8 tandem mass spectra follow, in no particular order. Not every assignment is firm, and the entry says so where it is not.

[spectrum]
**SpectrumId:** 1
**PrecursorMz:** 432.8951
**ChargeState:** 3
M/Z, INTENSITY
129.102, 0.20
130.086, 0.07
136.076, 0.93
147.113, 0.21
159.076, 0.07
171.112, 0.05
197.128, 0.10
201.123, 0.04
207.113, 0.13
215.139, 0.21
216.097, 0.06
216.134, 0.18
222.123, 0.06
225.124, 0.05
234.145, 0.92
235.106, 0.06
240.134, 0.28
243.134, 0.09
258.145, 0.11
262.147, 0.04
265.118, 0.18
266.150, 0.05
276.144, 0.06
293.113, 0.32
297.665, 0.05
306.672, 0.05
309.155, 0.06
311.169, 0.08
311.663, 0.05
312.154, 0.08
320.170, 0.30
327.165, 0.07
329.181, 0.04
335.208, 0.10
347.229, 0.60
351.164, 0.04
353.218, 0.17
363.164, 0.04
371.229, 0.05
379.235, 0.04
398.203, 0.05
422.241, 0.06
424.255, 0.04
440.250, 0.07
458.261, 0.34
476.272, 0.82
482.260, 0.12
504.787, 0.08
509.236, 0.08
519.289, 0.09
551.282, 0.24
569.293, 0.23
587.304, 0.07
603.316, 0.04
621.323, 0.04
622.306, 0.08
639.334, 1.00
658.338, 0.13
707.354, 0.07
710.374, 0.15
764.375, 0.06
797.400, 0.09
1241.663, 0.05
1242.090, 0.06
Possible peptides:
* EKIESAYEISK (0.99)
Elemental formula: C57H93N13O21; Monoisotopic mass: 1295.6609 Da; From protein: Chitinase (MGAL_10B011219, A0A8B6E560); Protein positions: 452-462
Matched peaks:
y1-H2O 129.102
y1-NH3 130.086
immonium Y 136.076
y1 147.113
internal SA 159.076
internal IS 201.123
internal AY-CO 207.113
internal IE-CO 215.139
y2-H2O 216.134
internal IE-H2O 225.124
y2 234.145
internal AY 235.106
b2-H2O 240.134
internal IE 243.134
b2 258.145
internal YE-CO 265.118
internal YE 293.113
y5-H2O 2+ 311.169
y5 2+ 320.170
y3 347.229
b3-H2O 353.218
b3 371.229
y4-H2O 458.261
y4 476.272
b4-H2O 482.260
b5-H2O 569.293
b5 587.304
y5-H2O 621.323
y5-NH3 622.306
y5 639.334
b6 658.338
y6 710.374
y7 797.400

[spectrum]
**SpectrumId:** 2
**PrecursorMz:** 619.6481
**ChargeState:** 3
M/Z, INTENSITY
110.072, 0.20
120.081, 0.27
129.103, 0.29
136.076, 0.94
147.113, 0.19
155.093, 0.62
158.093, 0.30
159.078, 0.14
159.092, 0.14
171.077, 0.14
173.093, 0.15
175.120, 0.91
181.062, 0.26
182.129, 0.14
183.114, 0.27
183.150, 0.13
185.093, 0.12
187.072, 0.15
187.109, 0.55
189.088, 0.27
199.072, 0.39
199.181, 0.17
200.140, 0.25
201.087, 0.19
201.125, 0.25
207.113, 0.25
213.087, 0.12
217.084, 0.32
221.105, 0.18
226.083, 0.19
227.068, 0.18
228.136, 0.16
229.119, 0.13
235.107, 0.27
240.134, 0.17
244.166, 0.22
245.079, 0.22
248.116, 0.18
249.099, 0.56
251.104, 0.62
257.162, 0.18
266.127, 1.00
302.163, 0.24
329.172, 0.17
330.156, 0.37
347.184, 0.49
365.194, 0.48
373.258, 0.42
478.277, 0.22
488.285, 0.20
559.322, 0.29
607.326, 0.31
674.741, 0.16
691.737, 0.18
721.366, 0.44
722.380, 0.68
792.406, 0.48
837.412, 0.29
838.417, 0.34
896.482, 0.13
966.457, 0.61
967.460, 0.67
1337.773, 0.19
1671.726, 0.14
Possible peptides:
* HQVLENAVEDYADVVR (0.99)
Elemental formula: C80H125N23O28; Monoisotopic mass: 1855.9064 Da; From protein: Spectrin beta chain (MGAL_10B079156, A0A8B6DFL6); Protein positions: 1641-1656
Matched peaks:
immonium H 110.072
immonium Y 136.076
y1-NH3 158.093
internal AD-CO 159.078
y1 175.120
internal AD 187.072
internal QV-CO 200.140
internal VE-CO 201.125
internal YA-CO 207.113
internal ED-CO 217.084
internal ED-H2O 227.068
internal QV 228.136
internal VE 229.119
internal YA 235.107
internal ED 245.079
b2-H2O 248.116
b2-NH3 249.099
y2-NH3 257.162
b2 266.127
b3-H2O 347.184
b3 365.194
y3 373.258
b4 478.277
y4 488.285
y5 559.322
b5 607.326
b6 721.366
y6 722.380
b7 792.406
y7 837.412
y8 966.457
y8 isotope 967.460

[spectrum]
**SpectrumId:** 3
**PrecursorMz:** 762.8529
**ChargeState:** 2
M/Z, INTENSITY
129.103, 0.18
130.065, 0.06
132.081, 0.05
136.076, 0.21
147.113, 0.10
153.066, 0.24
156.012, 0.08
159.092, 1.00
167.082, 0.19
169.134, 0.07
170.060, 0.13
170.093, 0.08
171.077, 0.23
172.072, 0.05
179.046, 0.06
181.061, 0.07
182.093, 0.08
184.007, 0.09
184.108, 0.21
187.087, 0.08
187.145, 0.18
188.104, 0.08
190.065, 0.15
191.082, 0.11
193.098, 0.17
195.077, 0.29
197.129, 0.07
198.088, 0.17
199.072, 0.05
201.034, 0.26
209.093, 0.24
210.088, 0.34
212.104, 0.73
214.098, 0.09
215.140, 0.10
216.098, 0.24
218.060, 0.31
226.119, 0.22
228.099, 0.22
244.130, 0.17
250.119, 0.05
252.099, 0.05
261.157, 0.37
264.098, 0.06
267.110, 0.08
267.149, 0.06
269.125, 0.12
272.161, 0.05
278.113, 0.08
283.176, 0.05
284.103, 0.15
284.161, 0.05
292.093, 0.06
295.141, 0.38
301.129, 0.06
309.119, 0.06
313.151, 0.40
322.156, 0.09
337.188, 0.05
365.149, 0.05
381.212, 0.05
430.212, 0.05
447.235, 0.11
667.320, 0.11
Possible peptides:
* GC[Carbamidomethyl]TNPNTIGYWNK (0.90)
Elemental formula: C66H97N19O21S; Monoisotopic mass: 1523.6827 Da
Matched peaks:
y1-H2O 129.103
immonium Y 136.076
y1 147.113
immonium W 159.092
a2 190.065
b2 218.060
y2-NH3 244.130
y2 261.157
internal TIG 272.161
internal TNP-H2O 295.141
internal TNP 313.151
y3-NH3 430.212
y3 447.235
y5 667.320

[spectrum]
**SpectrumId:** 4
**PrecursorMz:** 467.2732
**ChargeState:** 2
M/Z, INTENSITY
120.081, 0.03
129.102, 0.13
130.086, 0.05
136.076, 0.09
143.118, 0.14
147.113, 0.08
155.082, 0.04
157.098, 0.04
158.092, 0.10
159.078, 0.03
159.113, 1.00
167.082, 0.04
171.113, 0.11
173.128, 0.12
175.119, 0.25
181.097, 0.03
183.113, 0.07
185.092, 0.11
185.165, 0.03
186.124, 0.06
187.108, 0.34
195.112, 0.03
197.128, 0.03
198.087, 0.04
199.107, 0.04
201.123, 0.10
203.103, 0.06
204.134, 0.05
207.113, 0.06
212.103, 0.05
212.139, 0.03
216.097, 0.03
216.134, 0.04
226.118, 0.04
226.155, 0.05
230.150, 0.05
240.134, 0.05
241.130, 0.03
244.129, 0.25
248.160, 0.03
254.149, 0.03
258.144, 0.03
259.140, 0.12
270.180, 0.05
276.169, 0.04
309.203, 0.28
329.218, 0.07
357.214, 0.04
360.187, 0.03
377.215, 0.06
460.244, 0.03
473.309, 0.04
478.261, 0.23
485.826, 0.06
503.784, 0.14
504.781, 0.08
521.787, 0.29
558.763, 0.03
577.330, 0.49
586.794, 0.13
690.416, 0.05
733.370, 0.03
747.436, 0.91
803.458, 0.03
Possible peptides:
* SVGLVTTTR (0.50)
* SVGIVTTTR (0.50)
Matched peaks, assuming the first:
internal VG-CO 129.102
internal GL-CO 143.118
internal VG 157.098
y1-NH3 158.092
a2 159.113
internal GL 171.113
internal VT-CO 173.128
y1 175.119
internal VT-H2O 183.113
internal TT-H2O 185.092
b2 187.108
internal VT 201.123
internal TT 203.103
a3 216.134
b3-H2O 226.118
b3 244.129
y2-NH3 259.140
internal VGL 270.180
y2 276.169
a4 329.218
b4 357.214
y3-NH3 360.187
y3 377.215
y4 478.261
y5 577.330
y6 690.416
y7 747.436

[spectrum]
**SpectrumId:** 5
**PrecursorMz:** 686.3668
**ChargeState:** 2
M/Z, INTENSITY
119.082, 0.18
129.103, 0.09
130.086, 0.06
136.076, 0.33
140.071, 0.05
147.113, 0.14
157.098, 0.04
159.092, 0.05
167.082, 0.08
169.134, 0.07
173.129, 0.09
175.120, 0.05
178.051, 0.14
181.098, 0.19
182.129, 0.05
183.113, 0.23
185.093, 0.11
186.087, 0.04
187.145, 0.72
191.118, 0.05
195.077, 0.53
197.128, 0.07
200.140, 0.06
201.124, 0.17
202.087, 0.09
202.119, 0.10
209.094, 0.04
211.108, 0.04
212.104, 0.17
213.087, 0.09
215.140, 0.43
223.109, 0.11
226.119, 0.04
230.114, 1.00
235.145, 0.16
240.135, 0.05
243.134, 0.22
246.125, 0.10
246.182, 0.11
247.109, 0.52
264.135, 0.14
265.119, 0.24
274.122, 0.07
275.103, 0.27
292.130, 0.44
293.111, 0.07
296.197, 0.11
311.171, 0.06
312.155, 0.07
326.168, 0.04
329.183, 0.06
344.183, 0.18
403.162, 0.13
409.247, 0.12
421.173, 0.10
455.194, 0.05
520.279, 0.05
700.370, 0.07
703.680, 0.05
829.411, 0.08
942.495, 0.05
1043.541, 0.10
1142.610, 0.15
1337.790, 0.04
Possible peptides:
* TQVTIEYQYVK (0.99)
Elemental formula: C63H98N14O20; Monoisotopic mass: 1370.7082 Da; From protein: S-adenosylmethionine synthase (MGAL_10B001377, A0A8B6BFG4); Protein positions: 198-208
Matched peaks:
y1-H2O 129.103
y1-NH3 130.086
immonium Y 136.076
y1 147.113
a2 202.119
b2-H2O 212.104
b2-NH3 213.087
b2 230.114
y2 246.182
b3-H2O 311.171
b3-NH3 312.155
b3 329.183
internal TIE 344.183
internal EYQ-H2O 403.162
y3 409.247
internal EYQ 421.173
internal YQY 455.194
y4-NH3 520.279
y5 700.370
y6 829.411
y7 942.495
y8 1043.541
y9 1142.610

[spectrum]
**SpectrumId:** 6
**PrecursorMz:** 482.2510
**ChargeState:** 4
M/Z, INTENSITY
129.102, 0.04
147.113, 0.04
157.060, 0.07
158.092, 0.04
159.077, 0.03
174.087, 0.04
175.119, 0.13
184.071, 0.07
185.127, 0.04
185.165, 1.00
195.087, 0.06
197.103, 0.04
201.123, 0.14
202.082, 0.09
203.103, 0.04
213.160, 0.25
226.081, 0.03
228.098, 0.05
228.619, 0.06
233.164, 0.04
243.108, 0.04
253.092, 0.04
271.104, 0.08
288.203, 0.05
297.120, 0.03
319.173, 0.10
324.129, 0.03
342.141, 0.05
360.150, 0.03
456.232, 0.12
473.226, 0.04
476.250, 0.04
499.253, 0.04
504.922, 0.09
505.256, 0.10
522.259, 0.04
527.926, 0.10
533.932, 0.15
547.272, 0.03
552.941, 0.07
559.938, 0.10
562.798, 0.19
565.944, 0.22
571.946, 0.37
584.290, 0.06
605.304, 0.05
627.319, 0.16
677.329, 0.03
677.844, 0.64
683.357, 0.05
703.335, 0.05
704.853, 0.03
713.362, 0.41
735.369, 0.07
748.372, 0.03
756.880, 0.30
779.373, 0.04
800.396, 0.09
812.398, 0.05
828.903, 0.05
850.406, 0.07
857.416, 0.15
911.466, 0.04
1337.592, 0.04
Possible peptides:
* LVGGSSATEGRVEVQHGSR (0.99)
Elemental formula: C78H132N28O29; Monoisotopic mass: 1924.9715 Da; From protein: Deleted in malignant brain tumors 1 protein (MGAL_10B091595, A0A8B6G338); Protein positions: 345-363
Matched peaks:
y1-NH3 158.092
internal SA 159.077
y1 175.119
internal GGS-H2O 184.071
a2 185.165
internal HG 195.087
internal GGS 202.082
b2 213.160
y4 2+ 228.619
y3 319.173
y4 456.232
b11-H2O 2+ 499.253
y14 3+ 504.922
y14 3+ isotope 505.256
y15 3+ 533.932
y16 3+ 552.941
y10 2+ 562.798
y17 3+ 571.946
y5 584.290
y11 2+ 627.319
y12 2+ 677.844
y6 683.357
y13-NH3 2+ 704.853
y13 2+ 713.362
y14-NH3 2+ 748.372
y14 2+ 756.880
y15 2+ 800.396
y7 812.398
y16 2+ 828.903
y17 2+ 857.416
y8 911.466

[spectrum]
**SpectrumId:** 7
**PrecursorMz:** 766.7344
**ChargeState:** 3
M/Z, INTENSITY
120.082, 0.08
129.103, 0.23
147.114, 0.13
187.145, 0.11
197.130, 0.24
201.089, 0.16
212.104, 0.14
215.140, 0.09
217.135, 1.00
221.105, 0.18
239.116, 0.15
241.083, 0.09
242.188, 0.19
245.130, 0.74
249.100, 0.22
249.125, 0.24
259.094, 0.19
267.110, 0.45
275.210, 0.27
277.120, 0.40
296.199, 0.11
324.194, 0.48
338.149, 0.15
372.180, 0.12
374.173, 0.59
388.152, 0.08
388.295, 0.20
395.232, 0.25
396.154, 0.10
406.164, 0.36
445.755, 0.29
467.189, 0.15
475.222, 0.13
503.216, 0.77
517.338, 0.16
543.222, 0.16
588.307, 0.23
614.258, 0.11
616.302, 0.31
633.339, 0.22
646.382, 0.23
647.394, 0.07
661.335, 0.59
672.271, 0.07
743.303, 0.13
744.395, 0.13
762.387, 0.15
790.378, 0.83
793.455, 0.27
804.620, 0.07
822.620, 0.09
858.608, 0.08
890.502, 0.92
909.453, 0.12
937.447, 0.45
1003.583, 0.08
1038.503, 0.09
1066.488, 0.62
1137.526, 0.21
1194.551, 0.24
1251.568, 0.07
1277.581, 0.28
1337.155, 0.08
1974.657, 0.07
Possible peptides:
* [Gln->pyro-Glu]-QIVAEHEFEAGTLPFEELKK (0.99)
Elemental formula: C106H160N24O33; Monoisotopic mass: 2297.1580 Da
Matched peaks:
immonium F 120.082
y1-H2O 129.103
y1 147.114
internal TL-CO 187.145
a2 197.130
internal AE 201.089
internal TL 215.140
internal PF-CO 217.135
internal EH-CO 239.116
internal EE-H2O 241.083
internal LK 242.188
internal PF 245.130
internal EH-H2O 249.100
internal EF-CO 249.125
internal EE 259.094
internal EH 267.110
y2 275.210
internal EF 277.120
a3 296.199
b3 324.194
internal AEH 338.149
internal EEL 372.180
internal PFE 374.173
internal EFE-H2O 388.152
y3 388.295
b4 395.232
internal EHE 396.154
internal EFE 406.164
y7 2+ 445.755
internal AEHE 467.189
internal PFEE 503.216
y4 517.338
internal EHEF 543.222
internal PFEEL 616.302
a6 633.339
y5 646.382
b6 661.335
internal PFEELK 744.395
a7 762.387
b7 790.378
y6 793.455
y7 890.502
a8 909.453
b8 937.447
y8 1003.583
a9 1038.503
b9 1066.488
b10 1137.526
b11 1194.551
b12-H2O 1277.581

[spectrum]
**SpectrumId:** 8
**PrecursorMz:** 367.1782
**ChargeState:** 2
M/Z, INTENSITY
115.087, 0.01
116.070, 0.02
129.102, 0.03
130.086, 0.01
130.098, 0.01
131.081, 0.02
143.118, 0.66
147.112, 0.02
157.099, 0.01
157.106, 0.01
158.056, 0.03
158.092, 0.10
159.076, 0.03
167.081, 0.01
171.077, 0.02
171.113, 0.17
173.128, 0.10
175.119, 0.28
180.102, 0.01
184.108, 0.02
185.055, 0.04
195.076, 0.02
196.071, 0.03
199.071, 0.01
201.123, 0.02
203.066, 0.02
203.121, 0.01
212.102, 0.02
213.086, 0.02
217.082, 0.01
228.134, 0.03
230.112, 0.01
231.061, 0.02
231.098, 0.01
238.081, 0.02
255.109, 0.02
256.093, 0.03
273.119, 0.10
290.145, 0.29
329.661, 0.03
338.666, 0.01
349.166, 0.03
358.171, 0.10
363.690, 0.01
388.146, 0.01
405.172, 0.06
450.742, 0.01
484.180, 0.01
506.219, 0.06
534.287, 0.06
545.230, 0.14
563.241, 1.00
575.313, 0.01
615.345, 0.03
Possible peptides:
* GLGTDDR (0.99)
Elemental formula: C28H48N10O13; Monoisotopic mass: 732.3402 Da; From protein: Annexin (MGAL_10B077544, A0A8B6CAA6); Protein positions: 428-434
Matched peaks:
internal GT-CO 131.081
a2 143.118
y1-NH3 158.092
internal GT 159.076
b2 171.113
y1 175.119
internal TD-H2O 199.071
internal DD-CO 203.066
internal TD 217.082
b3 228.134
internal DD 231.061
y2-NH3 273.119
y2 290.145
y6-H2O 2+ 329.661
y6 2+ 338.666
precursor-H2O 2+ 358.171
y3-NH3 388.146
y3 405.172
y4 506.219
y5-H2O 545.230
y5 563.241

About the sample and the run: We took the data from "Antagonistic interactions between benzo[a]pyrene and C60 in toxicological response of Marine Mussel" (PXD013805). Biological source: Mytilus galloprovincialis. Marine mussels were exposed for 3 days to benzo[a]pyrene, fullerene (nC60) or mixtures of benzo[a]pyrene with 1 mg/L nC60, against a DMSO vehicle control, to study the interaction of the two contaminants. Label-free shotgun proteomics of digestive gland tissue (3 pooled mussels per replicate) was used alongside DNA damage biomarkers and chemical uptake measurements. Conditions of this sample: material: digestive gland. Digestion was done with trypsin. Run on LTQ Orbitrap Velos.